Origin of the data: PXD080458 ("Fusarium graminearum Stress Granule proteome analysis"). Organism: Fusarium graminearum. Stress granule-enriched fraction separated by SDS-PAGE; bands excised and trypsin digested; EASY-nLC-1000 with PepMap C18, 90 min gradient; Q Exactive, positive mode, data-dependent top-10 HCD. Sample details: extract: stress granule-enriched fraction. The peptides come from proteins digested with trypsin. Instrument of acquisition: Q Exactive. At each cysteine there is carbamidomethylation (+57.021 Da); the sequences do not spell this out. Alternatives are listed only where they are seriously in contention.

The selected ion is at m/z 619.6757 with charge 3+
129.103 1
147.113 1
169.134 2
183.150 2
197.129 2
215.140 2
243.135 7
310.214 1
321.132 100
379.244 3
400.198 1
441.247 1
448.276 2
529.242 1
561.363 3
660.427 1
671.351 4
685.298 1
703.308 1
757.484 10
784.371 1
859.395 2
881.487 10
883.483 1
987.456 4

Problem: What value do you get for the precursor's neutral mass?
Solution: The calculation (m/z − 1.00728) × 3 returns 1856.005 Da.

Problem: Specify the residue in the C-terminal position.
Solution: K, that is, lysine.

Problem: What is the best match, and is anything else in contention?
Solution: VYHESSVGAGLPVISTLK - high, 99%

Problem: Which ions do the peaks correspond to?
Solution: [(129.103, "y1-H2O"), (147.113, "y1"), (379.244, "y7++"), (400.198, "b3"), (448.276, "y4"), (529.242, "b4"), (561.363, "y5"), (660.427, "y6"), (685.298, "b6-H2O"), (703.308, "b6"), (757.484, "y7"), (784.371, "b7-H2O"), (859.395, "b8"), (987.456, "b10")]

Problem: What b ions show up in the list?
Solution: b3, b4, b6, b8 and b10.